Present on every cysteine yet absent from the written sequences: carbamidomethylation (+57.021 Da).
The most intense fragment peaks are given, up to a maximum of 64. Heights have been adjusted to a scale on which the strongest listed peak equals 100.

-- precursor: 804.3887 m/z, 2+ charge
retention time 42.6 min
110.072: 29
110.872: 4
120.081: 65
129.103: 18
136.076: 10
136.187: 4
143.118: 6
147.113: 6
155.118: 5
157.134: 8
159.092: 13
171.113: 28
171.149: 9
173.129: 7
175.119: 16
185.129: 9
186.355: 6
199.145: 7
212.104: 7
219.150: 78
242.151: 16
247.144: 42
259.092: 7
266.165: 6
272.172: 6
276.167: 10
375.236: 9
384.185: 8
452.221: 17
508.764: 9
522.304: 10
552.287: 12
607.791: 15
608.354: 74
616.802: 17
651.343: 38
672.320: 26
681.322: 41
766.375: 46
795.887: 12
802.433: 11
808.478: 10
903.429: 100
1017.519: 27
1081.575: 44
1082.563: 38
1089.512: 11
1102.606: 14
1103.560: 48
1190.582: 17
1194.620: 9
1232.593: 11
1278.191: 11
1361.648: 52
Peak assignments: 110.07 -> imm. H, 120.08 -> imm. F, 175.12 -> y1, 219.15 -> a2, 247.14 -> b2, 259.09 -> int(EE), 276.17 -> y2, 375.24 -> y3, 452.22 -> y7^2, 508.76 -> y8^2, 522.30 -> y4, 607.79 -> y10-H2O^2, 616.80 -> y10^2, 651.34 -> y5, 672.32 -> y11-H2O^2, 681.32 -> y11^2, 766.38 -> y6, 903.43 -> y7, 1103.56 -> y9, 1232.59 -> y10, 1361.65 -> y11
Peptide call: FVEESIHDEFVTR, near certain, 99%
Modifications: none | Formula: C72H106N18O24 | Share of listed intensity explained: 59% | Bond coverage: 11 of 12 | Protein match: Mitochondrial 10-formyltetrahydrofolate dehydrogenase (ALDH1L2, Q3SY69) | Stretches of unproven order: F1-V2

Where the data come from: This sample is of Homo sapiens origin. Note that fragmentation was by HCD.